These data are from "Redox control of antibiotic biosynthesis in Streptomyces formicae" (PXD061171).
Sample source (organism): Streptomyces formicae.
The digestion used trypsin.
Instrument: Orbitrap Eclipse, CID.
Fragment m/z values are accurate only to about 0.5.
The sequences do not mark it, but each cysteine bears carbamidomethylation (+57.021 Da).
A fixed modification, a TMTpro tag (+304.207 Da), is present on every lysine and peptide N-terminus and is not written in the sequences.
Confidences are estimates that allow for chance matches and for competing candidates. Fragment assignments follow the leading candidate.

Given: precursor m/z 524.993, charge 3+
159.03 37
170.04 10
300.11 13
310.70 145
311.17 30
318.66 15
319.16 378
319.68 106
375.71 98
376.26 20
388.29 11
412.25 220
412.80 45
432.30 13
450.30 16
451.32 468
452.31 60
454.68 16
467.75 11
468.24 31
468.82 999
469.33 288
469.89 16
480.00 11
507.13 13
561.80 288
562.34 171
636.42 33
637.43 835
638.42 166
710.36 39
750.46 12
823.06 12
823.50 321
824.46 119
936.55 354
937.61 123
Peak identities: y1+ = 451.32 | y2+ = 637.43 | y2++ = 319.16 | y3+ = 750.46 | y3++ = 375.71 | b3+ = 710.36 | b4+ = 823.50 | b4++ = 412.25 | b5+ = 936.55 | b5++ = 468.82 | b6++ = 561.80 | immonium W = 159.03 | y1+ isotope = 452.31 | y2+ isotope = 638.42 | b4+ isotope = 824.46 | b5+ isotope = 937.61
Rank 1: LYELIWK
Conf.: 99%
Monoisotopic mass: 1571.9572 Da; Intensity explained: 81%; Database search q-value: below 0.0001; Observed mass: 1571.957 Da